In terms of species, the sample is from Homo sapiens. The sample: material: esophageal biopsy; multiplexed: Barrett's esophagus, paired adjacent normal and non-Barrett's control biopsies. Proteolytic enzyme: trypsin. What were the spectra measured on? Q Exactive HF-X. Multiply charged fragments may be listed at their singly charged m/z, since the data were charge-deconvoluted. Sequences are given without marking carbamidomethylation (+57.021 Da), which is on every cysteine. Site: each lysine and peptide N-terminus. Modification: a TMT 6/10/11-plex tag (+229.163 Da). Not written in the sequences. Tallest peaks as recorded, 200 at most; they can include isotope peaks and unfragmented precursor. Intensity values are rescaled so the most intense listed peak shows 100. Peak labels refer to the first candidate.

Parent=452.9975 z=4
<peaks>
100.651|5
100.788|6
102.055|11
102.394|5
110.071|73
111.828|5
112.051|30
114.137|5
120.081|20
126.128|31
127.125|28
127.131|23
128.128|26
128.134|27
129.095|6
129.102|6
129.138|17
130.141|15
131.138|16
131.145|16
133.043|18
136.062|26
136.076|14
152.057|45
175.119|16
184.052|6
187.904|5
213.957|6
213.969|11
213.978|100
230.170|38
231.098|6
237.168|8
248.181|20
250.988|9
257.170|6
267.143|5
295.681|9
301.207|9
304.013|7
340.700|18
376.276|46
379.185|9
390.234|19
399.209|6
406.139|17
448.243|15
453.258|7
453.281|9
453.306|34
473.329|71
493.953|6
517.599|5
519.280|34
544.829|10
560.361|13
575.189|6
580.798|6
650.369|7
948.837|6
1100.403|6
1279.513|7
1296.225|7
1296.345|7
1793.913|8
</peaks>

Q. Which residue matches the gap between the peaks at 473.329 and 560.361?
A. The separation is 87.032, consistent with serine (S) at residue mass 87.032.

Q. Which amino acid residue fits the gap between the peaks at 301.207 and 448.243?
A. The spacing comes out at 147.036. That corresponds to methionine (M) with oxidation, residue mass 147.035.

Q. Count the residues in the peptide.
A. Length: 13 residues.

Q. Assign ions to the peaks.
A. 376.276 -> y1, 473.329 -> y2, 237.168 -> y2^2, 560.361 -> y3, 301.207 -> b1, 448.243 -> b2, 519.280 -> b3, 102.055 -> E immonium, 133.043 -> C(cam) immonium, 230.170 -> cleaved tag, 126.128 -> reporter, 127.125 -> reporter, 127.131 -> reporter, 128.128 -> reporter, 128.134 -> reporter, 129.138 -> reporter, 130.141 -> reporter, 131.138 -> reporter, 131.145 -> reporter

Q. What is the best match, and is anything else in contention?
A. AM(+15.99)AVGATECISPK, probability 0.99

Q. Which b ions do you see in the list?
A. b1, b2 and b3.

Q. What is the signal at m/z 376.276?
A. The ion observed at m/z 376.276 is y1. It represents the last residue (K), charge 1+.

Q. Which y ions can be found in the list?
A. y1, y2 and y3.